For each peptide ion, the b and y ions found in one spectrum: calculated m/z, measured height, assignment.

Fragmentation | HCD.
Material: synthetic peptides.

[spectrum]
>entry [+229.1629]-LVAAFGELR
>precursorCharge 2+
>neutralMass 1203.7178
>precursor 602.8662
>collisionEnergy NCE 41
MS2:
175.119: 86 [y1+]
288.203: 100 [y2+]
343.254: 74 [b1+]
382.208: 4 [y7++]
417.246: 2 [y3+]
442.323: 44 [b2+]
474.267: 10 [y4+]
513.360: 54 [b3+]
584.397: 76 [b4+]
621.336: 9 [y5+]
692.373: 13 [y6+]
731.465: 22 [b5+]
763.410: 34 [y7+]
788.487: 39 [b6+]
862.478: 43 [y8+]
917.529: 36 [b7+]

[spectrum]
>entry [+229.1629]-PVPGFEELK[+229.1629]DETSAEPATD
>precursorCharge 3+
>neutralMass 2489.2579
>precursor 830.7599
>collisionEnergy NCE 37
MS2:
134.045: 7 [y1+]
235.092: 62 [y2+]
306.130: 8 [y3+]
327.223: 4 [b1+]
403.182: 77 [y4+]
426.291: 100 [b2+]
580.366: 11 [b4+]
727.434: 9 [b5+]
728.434: 33 [b9++]
785.948: 51 [b10++]
850.469: 28 [b11++]
856.477: 12 [b6+]
900.993: 23 [b12++]
944.509: 41 [b13++]
980.027: 39 [b14++]
985.519: 14 [b7+]
1044.549: 86 [b15++]
1093.075: 6 [b16++]

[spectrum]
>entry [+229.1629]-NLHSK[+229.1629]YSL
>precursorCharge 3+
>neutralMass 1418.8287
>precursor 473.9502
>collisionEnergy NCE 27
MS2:
110.071: 87 [Imm-H]
132.102: 63 [y1+]
219.134: 26 [y2+]
297.682: 100 [b3++]
341.198: 50 [b4++]
344.213: 15 [b1+]
457.297: 91 [b2+]
482.277: 13 [y6++]
519.827: 56 [b5++]
538.819: 11 [y7++]
594.356: 26 [b3+]
601.358: 22 [b6++]
644.874: 31 [b7++]
739.455: 20 [y4+]
826.487: 72 [y5+]

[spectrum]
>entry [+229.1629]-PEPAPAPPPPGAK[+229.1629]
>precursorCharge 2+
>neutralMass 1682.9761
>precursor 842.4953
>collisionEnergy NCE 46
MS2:
327.223: 5 [b1+]
376.276: 27 [y1+]
398.250: 4 [y6++]
446.776: 1 [y7++]
447.313: 10 [y2+]
456.266: 100 [b2+]
504.334: 21 [y3+]
553.318: 28 [b3+]
601.387: 79 [y4+]
624.355: 60 [b4+]
698.440: 97 [y5+]
721.408: 7 [b5+]
792.445: 28 [b6+]
795.493: 35 [y6+]
892.545: 10 [y7+]

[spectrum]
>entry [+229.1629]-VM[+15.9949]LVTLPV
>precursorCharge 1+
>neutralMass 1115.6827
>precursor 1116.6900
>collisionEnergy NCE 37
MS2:
215.139: 20 [y2+]
328.223: 1 [y3+]
329.239: 100 [b1+]
476.274: 81 [b2+]
589.358: 66 [b3+]
688.427: 70 [b4+]
789.474: 61 [b5+]
902.558: 8 [b6+]

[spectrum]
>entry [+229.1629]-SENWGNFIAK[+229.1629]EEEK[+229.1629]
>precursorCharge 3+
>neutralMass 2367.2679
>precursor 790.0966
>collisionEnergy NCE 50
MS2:
317.202: 68 [b1+]
376.276: 47 [y1+]
446.245: 94 [b2+]
505.318: 21 [y2+]
560.288: 100 [b3+]
596.353: 2 [y6++]
634.361: 17 [y3+]
746.367: 26 [b4+]
763.404: 17 [y4+]
803.389: 42 [b5+]
917.431: 65 [b6+]
1064.500: 19 [b7+]
1177.584: 5 [b8+]
1248.621: 3 [b9+]

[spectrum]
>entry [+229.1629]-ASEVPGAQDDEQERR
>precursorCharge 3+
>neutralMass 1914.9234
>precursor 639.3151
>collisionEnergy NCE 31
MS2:
166.114: 60 [y2++]
175.119: 25 [y1+]
294.664: 21 [y4++]
301.207: 11 [b1+]
331.220: 13 [y2+]
359.186: 96 [y5++]
388.239: 4 [b2+]
416.699: 95 [y6++]
474.212: 10 [y7++]
517.282: 45 [b3+]
538.242: 4 [y8++]
573.760: 5 [y9++]
602.271: 2 [y10++]
616.350: 100 [b4+]
650.797: 25 [y11++]
700.332: 28 [y12++]
713.403: 2 [b5+]
717.364: 4 [y5+]
764.853: 2 [y13++]
770.425: 16 [b6+]
808.369: 22 [y14++]
832.391: 5 [y6+]
841.462: 15 [b7+]
871.413: 33 [b14++]
947.418: 3 [y7+]
969.520: 5 [b8+]
1084.547: 31 [b9+]
1199.574: 32 [b10+]
1300.588: 4 [y11+]
1328.617: 9 [b11+]
1585.718: 14 [b13+]

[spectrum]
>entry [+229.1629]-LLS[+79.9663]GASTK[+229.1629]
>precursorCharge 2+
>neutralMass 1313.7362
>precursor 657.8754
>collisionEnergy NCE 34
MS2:
343.254: 100 [b1+]
376.276: 51 [y1+]
456.338: 43 [b2+]
477.323: 16 [y2+]
564.355: 29 [y3+]
692.414: 48 [y5+]

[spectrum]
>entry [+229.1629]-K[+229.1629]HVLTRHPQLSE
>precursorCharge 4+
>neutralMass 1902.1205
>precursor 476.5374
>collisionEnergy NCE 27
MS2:
148.060: 27 [y1+]
235.092: 22 [y2+]
294.218: 1 [b1++]
348.177: 3 [y3+]
362.747: 3 [b2++]
398.601: 4 [b6+++]
412.281: 4 [b3++]
444.287: 32 [b7+++]
519.324: 100 [b9+++]
557.019: 60 [b10+++]
573.288: 5 [y5+]
586.030: 55 [b11+++]
597.398: 4 [b6++]
665.927: 2 [b7++]
778.483: 1 [b9++]

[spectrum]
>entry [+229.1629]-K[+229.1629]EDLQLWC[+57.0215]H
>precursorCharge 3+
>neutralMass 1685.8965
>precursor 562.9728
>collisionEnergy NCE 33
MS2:
156.077: 92 [y1+]
294.218: 2 [b1++]
316.107: 27 [y2+]
358.739: 4 [b2++]
416.252: 42 [b3++]
472.794: 13 [b4++]
502.187: 4 [y3+]
536.824: 100 [b5++]
593.366: 77 [b6++]
615.271: 1 [y4+]
686.405: 13 [b7++]
766.421: 9 [b8++]
831.498: 3 [b3+]
856.413: 1 [y6+]
944.582: 2 [b4+]
1072.640: 4 [b5+]
1185.724: 4 [b6+]

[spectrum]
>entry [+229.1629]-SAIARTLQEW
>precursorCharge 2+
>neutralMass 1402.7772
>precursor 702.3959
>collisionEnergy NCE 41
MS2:
205.097: 30 [y1+]
317.202: 39 [b1+]
334.140: 3 [y2+]
364.734: 26 [b5++]
388.239: 64 [b2+]
415.258: 10 [b6++]
462.198: 3 [y3+]
471.800: 8 [b7++]
501.323: 100 [b3+]
535.830: 28 [b8++]
572.361: 55 [b4+]
600.351: 22 [b9++]
728.462: 2 [b5+]
829.509: 2 [b6+]
832.431: 6 [y6+]
903.468: 12 [y7+]
942.593: 7 [b7+]
1016.552: 17 [y8+]
1070.652: 4 [b8+]
1087.589: 19 [y9+]
1199.695: 2 [b9+]

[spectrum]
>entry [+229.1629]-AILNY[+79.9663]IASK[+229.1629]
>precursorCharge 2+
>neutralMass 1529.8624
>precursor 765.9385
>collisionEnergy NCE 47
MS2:
301.207: 100 [b1+]
376.276: 17 [y1+]
414.291: 48 [b2+]
463.308: 20 [y2+]
527.375: 20 [b3+]
534.345: 18 [y3+]
641.418: 28 [b4+]
647.429: 7 [y4+]
884.448: 7 [b5+]
890.459: 2 [y5+]
997.532: 1 [b6+]
1004.502: 1 [y6+]
1117.586: 1 [y7+]

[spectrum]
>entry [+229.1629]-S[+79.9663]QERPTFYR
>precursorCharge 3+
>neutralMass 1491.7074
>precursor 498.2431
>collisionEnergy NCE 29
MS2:
175.119: 25 [y1+]
338.182: 3 [y2+]
342.179: 16 [y5++]
397.169: 14 [b1+]
405.689: 100 [b4++]
420.230: 32 [y6++]
484.751: 16 [y7++]
485.251: 12 [y3+]
504.739: 3 [b6++]
525.227: 2 [b2+]
548.780: 30 [y8++]
578.273: 9 [b7++]
586.298: 4 [y4+]
654.270: 6 [b3+]
659.805: 11 [b8++]
683.351: 58 [y5+]